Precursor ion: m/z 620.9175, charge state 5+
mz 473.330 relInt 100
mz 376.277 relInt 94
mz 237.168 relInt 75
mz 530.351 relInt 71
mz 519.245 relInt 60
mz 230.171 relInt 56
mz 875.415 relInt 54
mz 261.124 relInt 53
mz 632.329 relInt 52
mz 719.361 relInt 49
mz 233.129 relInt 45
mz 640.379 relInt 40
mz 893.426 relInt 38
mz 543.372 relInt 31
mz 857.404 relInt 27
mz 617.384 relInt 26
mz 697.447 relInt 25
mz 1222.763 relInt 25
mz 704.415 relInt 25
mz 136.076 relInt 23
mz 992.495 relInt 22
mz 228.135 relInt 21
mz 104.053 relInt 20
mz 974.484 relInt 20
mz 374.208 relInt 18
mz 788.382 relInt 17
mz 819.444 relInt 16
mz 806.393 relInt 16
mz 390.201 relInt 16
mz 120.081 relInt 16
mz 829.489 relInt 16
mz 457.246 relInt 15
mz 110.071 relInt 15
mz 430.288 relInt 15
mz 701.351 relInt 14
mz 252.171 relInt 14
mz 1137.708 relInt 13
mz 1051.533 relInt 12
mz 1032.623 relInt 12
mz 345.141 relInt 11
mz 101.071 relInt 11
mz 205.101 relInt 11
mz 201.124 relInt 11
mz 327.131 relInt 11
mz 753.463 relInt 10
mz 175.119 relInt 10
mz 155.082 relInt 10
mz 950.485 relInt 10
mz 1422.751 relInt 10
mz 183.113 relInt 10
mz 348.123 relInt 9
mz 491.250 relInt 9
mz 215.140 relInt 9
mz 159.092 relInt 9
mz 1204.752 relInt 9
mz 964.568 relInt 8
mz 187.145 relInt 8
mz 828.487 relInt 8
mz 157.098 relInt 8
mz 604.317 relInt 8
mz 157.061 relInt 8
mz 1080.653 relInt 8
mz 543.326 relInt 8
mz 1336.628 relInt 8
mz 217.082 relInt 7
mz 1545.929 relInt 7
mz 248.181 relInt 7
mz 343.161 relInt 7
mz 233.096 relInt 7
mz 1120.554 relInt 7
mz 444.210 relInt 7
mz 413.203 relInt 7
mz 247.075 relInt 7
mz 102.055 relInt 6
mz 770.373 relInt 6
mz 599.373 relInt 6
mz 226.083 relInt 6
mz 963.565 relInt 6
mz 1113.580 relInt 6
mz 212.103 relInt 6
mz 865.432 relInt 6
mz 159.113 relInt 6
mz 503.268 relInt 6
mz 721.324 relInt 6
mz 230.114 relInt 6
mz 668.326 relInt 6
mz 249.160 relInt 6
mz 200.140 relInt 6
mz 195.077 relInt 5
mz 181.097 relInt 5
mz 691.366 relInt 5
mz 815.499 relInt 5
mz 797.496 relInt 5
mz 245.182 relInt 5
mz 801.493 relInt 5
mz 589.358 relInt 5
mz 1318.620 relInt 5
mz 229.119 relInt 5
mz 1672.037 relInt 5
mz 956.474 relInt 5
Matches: {"[+229.1629]-C[+57.0215]ELSSSVQTDINLPYLTMDSSGPK[+229.1629]": "99%"}
Monoisotopic mass: 3099.5510 Da
Error: +0.0 ppm
Cleavages seen: 17 of 23
Protein: Stress-70 protein, mitochondrial (HSPA9, P38646)
Organism: Homo sapiens
Residues whose order the peaks leave open: T9-D10, I11-L16
Peak assignments: y1 376.277, y2 473.330, y2^2 237.168, y3 530.351, y4 617.384, y5 704.415, y6 819.444, y7 950.485, y8 1051.533, b1 390.201, b2 519.245, b3 632.329, b4 719.361, b5 806.393, b6 893.426, b7 992.495, b8 1120.554, b10 1336.628, y4-H2O 599.373, b4-H2O 701.351, b5-H2O 788.382, b6-H2O 875.415, b7-H2O 974.484, b10-H2O 1318.620, a2 491.250, a4 691.366, a6 865.432, int GP 155.082, int LS-H2O 183.113, int LT-CO 187.145, int VQ-CO 200.140, int LS 201.124, int TM-CO 205.101, int QT-H2O 212.103, int LT 215.140, int TD 217.082, int VQ 228.135, int DI 229.119, int QT 230.114, int TM 233.096, int PY-CO 233.129, int MD 247.075, int PY 261.124, int QTD-H2O 327.131, int DIN 343.161, int QTD 345.141, int TMD 348.123, int LPY 374.208, int VQTD 444.210, int PYLTMD 721.324, immonium Q 101.071, immonium E 102.055, immonium M 104.053, immonium Y 136.076, whole tag 230.171

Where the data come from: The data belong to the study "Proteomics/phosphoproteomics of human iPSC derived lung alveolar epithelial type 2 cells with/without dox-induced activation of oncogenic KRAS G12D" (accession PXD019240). Taxonomy: Homo sapiens. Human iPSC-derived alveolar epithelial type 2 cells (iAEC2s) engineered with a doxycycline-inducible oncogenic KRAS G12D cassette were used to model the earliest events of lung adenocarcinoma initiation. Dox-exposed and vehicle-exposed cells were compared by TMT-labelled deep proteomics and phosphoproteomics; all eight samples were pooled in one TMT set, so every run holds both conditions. Sample conditions: strain: iPSC line with NKX2-1 GFP and SFTPC tdTomato reporters; material: iPSC-derived alveolar epithelial type 2 cells; genotype: doxycycline-inducible KRAS G12D in AAVS1; extract: whole proteome; tmt mix: doxycycline vs vehicle. Protein cleavage by trypsin. Recorded on Q Exactive HF-X. Peaks come from MaxQuant's processed lists, in which most multiply charged fragments are given as 1+.